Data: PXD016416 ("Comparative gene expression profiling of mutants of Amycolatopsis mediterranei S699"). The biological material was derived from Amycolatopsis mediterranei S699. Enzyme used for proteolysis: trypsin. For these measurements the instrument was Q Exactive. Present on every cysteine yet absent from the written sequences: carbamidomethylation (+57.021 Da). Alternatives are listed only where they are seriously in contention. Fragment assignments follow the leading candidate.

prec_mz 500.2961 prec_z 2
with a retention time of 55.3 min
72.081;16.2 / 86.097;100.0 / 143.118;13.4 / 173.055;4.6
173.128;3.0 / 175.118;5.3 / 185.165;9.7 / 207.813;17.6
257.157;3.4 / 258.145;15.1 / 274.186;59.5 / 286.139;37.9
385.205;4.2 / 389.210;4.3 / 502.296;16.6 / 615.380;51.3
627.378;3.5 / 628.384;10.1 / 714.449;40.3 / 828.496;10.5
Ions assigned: [(175.118, "y1"), (274.186, "y2"), (389.210, "y3"), (502.296, "y4"), (615.380, "y5"), (714.449, "y6"), (173.055, "b2"), (286.139, "b3"), (385.205, "b4"), (257.157, "y2-NH3"), (258.145, "a3"), (72.081, "immonium V"), (86.097, "immonium L/I")]
Ranking:
#1 DGLVLLDVR (99%)
Calculated mass: 998.5760 Da
Error: +1.6 ppm
Matched intensity: 84%
Bonds covered: 7 of 8
From protein: Rhodanese-like protein (RAM_00695, A0A9R0U5H8)
Species: Amycolatopsis mediterranei
Measured neutral mass: 998.578 Da